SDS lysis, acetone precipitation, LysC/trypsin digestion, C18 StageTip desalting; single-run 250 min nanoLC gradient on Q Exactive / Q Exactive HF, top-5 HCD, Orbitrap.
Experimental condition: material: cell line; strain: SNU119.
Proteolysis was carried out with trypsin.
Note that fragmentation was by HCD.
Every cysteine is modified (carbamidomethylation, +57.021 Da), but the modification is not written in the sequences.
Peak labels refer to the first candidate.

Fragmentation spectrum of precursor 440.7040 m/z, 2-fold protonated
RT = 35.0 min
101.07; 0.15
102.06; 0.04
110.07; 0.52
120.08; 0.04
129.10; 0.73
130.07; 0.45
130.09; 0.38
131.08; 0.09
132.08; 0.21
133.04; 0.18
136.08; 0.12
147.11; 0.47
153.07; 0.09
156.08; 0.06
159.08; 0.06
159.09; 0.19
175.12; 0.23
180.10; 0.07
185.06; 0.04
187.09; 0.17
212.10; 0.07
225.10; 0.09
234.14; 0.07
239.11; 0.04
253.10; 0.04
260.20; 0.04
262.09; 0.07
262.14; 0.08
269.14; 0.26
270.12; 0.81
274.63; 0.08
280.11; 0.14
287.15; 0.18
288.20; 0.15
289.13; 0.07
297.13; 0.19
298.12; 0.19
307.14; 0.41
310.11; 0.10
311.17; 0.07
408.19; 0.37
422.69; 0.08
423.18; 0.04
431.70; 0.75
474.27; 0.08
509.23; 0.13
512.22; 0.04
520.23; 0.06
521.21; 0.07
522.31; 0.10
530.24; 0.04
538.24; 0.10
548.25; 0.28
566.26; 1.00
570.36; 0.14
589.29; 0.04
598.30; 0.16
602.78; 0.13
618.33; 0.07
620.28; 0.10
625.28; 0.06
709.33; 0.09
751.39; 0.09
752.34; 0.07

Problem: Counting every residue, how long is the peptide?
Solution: The peptide has 7 residues.

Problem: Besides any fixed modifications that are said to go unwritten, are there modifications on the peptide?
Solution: No, none to report.

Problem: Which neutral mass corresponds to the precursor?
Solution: Applying (m/z − 1.00728) × 2 yields 879.393 Da.

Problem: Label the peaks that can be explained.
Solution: 147.11 [y1], 307.14 [y2], 408.19 [y3], 509.23 [y4], 566.26 [y5], 752.34 [y6], 129.10 [y1-H2O], 130.09 [y1-NH3], 289.13 [y2-H2O], 548.25 [y5-H2O], 274.63 [y5-H2O^2], 297.13 [b2-H2O], 298.12 [b2-NH3], 101.07 [a1], 287.15 [a2], 431.70 [p-H2O^2], 131.08 [internal GT-CO], 159.08 [internal GT], 262.09 [internal TC], 133.04 [immonium C(cam)], 159.09 [immonium W]

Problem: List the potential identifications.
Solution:
- QWGTTCK - 0.99

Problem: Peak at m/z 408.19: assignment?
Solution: For m/z 408.19, the assignment is y3: the last 3 residues (TCK), charge 1+.